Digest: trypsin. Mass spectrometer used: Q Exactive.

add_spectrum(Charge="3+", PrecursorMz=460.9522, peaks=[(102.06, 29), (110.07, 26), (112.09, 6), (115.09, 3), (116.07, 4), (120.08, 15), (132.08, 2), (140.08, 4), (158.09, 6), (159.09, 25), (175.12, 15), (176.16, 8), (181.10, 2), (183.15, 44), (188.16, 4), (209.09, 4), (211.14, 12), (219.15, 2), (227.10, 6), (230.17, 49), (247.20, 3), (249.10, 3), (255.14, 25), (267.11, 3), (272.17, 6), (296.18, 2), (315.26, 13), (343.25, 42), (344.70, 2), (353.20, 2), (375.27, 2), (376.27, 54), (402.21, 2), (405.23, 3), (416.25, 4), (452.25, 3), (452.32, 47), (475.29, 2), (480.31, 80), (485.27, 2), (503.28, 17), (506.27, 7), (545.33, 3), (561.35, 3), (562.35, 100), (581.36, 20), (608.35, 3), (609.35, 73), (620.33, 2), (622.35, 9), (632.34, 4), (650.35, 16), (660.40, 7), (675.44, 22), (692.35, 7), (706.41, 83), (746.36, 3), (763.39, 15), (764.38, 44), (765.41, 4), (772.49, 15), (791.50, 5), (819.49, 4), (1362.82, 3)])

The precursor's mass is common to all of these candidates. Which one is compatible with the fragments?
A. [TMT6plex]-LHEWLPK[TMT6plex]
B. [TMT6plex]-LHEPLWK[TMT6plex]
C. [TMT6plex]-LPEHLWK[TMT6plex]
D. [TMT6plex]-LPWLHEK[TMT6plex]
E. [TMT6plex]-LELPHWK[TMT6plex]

B, [TMT6plex]-LHEPLWK[TMT6plex].

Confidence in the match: high
Ions assigned:
562.35,y2
706.41,b4
480.31,b2
609.35,b3
376.27,y1
230.17,cleaved tag
452.32,a2
183.15,int PL-CO
343.25,b1
102.06,Imm-E
110.07,Imm-H
159.09,Imm-W
675.44,y3
581.36,a3
772.49,y4
315.26,a1
211.14,int PL
227.10,int EP
791.50,a5
819.49,b5
209.09,int EP-H2O
249.10,int HE-H2O
267.11,int HE
545.33,y2-NH3
344.70,b4-H2O++
296.18,b3-H2O++